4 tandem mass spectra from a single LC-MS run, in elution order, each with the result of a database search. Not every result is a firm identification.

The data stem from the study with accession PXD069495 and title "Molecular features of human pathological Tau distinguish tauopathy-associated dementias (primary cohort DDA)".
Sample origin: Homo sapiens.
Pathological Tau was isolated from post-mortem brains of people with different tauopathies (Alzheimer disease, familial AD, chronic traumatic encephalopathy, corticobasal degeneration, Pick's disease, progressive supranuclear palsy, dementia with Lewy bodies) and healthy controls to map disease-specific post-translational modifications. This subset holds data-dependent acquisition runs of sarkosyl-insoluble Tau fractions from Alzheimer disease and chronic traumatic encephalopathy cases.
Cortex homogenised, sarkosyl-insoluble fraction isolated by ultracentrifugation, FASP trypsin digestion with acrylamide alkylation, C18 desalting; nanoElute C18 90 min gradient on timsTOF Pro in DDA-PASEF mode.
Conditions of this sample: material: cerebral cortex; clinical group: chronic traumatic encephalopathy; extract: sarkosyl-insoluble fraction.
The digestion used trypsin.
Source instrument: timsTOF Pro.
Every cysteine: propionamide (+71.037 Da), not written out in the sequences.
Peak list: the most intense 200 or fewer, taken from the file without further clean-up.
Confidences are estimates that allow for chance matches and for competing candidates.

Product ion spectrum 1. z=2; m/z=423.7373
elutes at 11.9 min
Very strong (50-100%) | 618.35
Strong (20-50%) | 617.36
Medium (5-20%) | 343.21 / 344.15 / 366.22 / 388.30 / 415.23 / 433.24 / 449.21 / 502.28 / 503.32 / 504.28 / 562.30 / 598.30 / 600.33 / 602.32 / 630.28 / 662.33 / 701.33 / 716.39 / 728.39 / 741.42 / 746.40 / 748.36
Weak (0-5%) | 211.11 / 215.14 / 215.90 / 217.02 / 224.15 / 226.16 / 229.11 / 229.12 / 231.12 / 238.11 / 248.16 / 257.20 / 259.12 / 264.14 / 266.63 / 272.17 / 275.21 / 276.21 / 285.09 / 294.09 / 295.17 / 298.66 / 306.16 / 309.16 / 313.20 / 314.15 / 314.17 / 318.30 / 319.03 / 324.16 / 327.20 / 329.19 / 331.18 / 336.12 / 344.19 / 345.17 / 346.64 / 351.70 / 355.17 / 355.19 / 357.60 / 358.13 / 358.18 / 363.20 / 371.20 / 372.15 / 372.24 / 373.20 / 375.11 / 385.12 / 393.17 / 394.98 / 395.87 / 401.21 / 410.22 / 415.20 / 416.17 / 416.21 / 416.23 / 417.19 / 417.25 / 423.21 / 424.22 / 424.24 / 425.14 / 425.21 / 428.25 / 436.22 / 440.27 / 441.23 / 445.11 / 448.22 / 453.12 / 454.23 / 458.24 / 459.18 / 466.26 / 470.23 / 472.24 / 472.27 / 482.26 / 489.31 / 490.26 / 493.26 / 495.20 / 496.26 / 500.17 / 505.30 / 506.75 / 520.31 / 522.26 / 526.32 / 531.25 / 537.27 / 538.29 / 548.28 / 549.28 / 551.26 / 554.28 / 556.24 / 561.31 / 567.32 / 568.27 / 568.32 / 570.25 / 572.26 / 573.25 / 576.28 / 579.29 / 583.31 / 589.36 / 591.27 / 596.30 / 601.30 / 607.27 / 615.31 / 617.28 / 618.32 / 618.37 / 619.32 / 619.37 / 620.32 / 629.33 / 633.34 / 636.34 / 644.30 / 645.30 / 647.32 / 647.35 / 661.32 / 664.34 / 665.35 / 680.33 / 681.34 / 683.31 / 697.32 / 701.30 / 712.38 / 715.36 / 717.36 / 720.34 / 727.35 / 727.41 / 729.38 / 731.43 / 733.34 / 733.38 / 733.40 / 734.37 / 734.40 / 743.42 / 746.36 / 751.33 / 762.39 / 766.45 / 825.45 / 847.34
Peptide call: DLDDLKK
Certainty: doubtful
Matched peaks: 211.11 b2-H2O, 229.12 b2, 257.20 y2-H2O, 275.21 y2, 344.15 b3, 366.22 y6^2+, 388.30 y3, 415.23 parent-NH3^2+, 459.18 b4, 503.32 y4, 572.26 b5, 600.33 y5-H2O, 618.35 y5, 731.43 y6

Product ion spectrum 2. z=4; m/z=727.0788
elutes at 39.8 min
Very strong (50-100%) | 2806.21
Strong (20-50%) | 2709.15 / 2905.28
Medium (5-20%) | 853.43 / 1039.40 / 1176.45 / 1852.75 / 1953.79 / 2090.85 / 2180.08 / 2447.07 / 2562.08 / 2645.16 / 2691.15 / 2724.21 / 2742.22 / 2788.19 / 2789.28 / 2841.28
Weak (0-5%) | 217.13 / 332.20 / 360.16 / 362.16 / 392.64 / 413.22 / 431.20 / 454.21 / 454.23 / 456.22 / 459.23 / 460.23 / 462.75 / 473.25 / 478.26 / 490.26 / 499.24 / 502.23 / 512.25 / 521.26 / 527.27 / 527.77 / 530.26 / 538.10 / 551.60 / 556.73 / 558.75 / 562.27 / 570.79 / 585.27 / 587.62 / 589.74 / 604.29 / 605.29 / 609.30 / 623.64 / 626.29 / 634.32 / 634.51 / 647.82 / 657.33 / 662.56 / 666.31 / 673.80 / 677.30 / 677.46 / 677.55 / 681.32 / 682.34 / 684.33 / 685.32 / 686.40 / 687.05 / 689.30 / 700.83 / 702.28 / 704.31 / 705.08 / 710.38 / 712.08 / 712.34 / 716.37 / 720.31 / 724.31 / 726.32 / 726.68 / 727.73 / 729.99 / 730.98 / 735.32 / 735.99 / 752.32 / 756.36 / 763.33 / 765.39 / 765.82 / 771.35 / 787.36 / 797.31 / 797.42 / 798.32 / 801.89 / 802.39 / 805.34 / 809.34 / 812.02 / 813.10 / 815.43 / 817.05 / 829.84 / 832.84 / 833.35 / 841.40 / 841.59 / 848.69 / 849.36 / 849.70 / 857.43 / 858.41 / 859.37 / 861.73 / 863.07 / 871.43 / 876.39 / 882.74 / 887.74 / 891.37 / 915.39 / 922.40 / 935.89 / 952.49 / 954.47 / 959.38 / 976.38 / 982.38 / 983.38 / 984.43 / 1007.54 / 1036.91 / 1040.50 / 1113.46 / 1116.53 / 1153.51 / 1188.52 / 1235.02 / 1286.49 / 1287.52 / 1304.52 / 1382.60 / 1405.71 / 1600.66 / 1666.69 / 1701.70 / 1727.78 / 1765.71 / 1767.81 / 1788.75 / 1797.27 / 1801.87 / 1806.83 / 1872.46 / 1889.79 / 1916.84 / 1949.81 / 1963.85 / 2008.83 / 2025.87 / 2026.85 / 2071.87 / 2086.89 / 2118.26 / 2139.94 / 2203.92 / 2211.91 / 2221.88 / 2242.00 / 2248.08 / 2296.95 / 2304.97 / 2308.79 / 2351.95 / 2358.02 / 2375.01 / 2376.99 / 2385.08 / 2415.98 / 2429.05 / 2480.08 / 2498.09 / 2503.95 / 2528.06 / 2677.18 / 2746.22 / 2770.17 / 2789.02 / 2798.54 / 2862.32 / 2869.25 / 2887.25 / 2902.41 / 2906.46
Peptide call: VPFDAATLHTSTAM[Oxidation]AAQHGM[Oxidation]DDDGTGQK
Certainty: confident
Elemental formula: C119H185N35O46S2; Theoretical neutral mass: 2904.2654 Da; Intensity explained: 60%; Residues whose order the peaks leave open: M14-A16, M20-D21, G24-T25, G26-K28
Matched peaks: 332.20 y3, 360.16 int. PFD, 459.23 b4, 490.26 y5, 502.23 int. PFDAA, 512.25 b5-H2O, 527.27 b10^2+, 527.77 b10^2+ isotope, 530.26 b5, 570.79 b11^2+, 605.29 y6, 647.82 b13-H2O^2+, 684.33 b7-H2O, 720.31 y7, 735.32 y21^3+, 797.31 y15^2+, 797.42 b8-H2O, 815.43 b8, 832.84 y16^2+, 833.35 y16^2+ isotope, 952.49 b9, 982.38 y9, 983.38 y9 isotope, 1036.91 y20-H2O^2+, 1039.40 y10, 1176.45 y11, 1188.52 y23^2+, 1286.49 y12-H2O, 1304.52 y12, 1382.60 y14-CH4SO, 1600.66 y16-CH4SO, 1765.71 y17, 1788.75 y18-CH4SO, 1852.75 y18, 1889.79 y19-CH4SO, 1953.79 y19, 2026.85 y20-CH4SO, 2090.85 y20, 2139.94 y21-CH4SO, 2203.92 y21, 2304.97 y22, 2358.02 y23-H2O, 2415.98 b23, 2429.05 y24-H2O, 2447.07 y24, 2498.09 y25-CH4SO, 2562.08 y25, 2645.16 y26-CH4SO, 2691.15 y26-H2O, 2709.15 y26, 2788.19 y27-H2O, 2806.21 y27, 2905.28 parent

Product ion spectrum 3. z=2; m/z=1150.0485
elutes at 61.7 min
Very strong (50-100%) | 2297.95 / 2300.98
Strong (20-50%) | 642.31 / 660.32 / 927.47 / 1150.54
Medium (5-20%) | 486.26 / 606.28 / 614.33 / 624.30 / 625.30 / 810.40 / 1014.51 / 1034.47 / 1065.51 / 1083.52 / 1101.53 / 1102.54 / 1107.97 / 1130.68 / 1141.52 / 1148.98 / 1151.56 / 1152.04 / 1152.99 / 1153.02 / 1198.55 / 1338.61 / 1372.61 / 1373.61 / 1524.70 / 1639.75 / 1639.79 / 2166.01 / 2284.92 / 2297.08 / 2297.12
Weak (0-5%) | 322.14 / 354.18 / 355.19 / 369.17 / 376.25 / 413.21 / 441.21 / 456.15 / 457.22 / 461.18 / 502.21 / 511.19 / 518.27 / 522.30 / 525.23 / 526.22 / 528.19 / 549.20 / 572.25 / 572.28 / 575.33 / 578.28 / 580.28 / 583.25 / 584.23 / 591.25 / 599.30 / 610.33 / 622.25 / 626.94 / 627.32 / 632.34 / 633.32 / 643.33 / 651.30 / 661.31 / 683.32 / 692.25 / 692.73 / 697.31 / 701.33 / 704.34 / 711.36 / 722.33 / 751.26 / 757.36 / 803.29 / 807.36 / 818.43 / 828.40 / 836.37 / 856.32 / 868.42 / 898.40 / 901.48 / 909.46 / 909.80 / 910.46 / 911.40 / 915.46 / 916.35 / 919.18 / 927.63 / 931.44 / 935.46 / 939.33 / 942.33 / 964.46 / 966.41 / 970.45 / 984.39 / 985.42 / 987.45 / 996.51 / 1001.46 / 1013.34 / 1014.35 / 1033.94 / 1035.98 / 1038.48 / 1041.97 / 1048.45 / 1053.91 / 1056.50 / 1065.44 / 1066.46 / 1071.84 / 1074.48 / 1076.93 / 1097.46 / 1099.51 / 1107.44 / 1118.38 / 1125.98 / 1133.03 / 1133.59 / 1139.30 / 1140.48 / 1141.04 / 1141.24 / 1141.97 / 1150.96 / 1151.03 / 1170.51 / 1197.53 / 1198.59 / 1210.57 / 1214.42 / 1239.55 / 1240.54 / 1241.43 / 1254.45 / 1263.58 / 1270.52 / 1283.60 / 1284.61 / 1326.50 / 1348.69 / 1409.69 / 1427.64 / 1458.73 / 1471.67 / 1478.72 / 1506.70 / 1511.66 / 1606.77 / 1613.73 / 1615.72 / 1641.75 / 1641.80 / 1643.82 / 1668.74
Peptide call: SSPTTSVPAVSSPPMGNQSGQSVP
Certainty: fairly confident
Elemental formula: C95H155N27O37S; Theoretical neutral mass: 2298.0798 Da; Intensity explained: 26%; Residues whose order the peaks leave open: S1-V7, P14-P24
Matched peaks: 369.17 int. SSPP, 413.21 y4-NH3, 642.31 b7-H2O, 660.32 b7, 757.36 b8, 810.40 b9-H2O, 828.40 b9, 909.46 b10-H2O, 910.46 b10-H2O isotope, 927.47 b10, 996.51 b11-H2O, 1014.51 b11, 1083.52 b12-H2O, 1101.53 b12, 1102.54 b12 isotope, 1141.04 parent-H2O^2+, 1141.52 parent-NH3^2+, 1198.55 y12, 1198.59 b13, 1372.61 y14, 1471.67 y15, 1524.70 y16-H2O, 1639.79 y17, 2166.01 b23-H2O

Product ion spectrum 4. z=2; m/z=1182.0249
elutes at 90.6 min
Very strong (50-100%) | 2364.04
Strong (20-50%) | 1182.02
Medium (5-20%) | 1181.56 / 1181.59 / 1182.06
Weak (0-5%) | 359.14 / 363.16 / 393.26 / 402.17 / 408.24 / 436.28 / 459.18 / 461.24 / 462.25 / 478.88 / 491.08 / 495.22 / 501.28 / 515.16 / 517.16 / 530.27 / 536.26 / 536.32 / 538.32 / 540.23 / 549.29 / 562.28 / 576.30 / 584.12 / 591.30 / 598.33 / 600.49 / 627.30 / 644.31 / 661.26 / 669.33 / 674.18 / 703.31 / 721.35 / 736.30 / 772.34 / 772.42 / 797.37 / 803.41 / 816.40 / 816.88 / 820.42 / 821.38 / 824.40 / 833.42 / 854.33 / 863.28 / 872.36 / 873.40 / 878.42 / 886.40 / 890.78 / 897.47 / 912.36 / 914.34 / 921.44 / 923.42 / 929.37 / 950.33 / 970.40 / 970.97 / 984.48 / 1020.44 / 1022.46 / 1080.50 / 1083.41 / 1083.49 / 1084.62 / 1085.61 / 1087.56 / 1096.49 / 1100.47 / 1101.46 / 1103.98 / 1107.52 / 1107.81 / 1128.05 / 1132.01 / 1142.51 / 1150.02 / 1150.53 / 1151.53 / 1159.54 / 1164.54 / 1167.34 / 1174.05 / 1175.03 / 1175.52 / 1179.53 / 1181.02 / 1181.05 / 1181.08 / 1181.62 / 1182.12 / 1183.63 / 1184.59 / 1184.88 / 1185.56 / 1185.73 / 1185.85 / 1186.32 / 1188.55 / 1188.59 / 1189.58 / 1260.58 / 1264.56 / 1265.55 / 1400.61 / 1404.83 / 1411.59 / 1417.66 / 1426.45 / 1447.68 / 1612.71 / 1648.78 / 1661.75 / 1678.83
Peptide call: AGQSDPFLGMIM[Oxidation]GLGGGM[Oxidation]DFDSK
Certainty: doubtful
Other candidates: AGQSDPFLGM[Oxidation]IMGLGGGM[Oxidation]DFDSK - doubtful
Same sequence; the site is what is uncertain.
Matched peaks for the leading candidate: 459.18 b5, 703.31 b7, 816.40 b8, 854.33 y8-H2O, 873.40 b9, 929.37 y9, 1150.02 parent-CH4SO^2+, 1182.02 parent^2+, 1264.56 b12, 1265.55 b12 isotope, 1417.66 b14-NH3